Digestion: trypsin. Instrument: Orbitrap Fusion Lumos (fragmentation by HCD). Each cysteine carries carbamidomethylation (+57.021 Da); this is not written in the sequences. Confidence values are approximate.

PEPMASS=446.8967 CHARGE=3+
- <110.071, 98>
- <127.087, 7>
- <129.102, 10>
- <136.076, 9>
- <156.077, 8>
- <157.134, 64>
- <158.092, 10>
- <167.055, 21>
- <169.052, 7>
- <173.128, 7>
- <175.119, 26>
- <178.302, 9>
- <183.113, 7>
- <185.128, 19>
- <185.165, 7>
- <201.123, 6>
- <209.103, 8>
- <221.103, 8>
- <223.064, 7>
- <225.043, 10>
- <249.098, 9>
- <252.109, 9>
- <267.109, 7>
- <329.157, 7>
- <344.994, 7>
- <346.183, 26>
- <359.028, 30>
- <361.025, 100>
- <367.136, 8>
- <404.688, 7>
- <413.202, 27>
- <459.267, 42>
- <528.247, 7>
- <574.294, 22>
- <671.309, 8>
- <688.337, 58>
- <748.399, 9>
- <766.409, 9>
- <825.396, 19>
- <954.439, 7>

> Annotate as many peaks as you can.
110.071 = imm(H); 157.134 = a2; 688.337 = y7; 459.267 = y5; 413.202 = y8++; 346.183 = y4; 175.119 = y1; 574.294 = y6; 825.396 = y8; 185.128 = b2; 158.092 = y1-NH3; 252.109 = internal-HN; 249.098 = internal-EH-H2O; 671.309 = y7-NH3; 367.136 = internal-HND; 183.113 = internal-VT-H2O; 173.128 = internal-VT-CO; 267.109 = internal-EH; 954.439 = y9; 329.157 = y4-NH3; 528.247 = y10++; 404.688 = y8-NH3++; 201.123 = internal-VT

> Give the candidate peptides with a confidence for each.
1. ALVTEHNDLGGGR (prob. 0.99)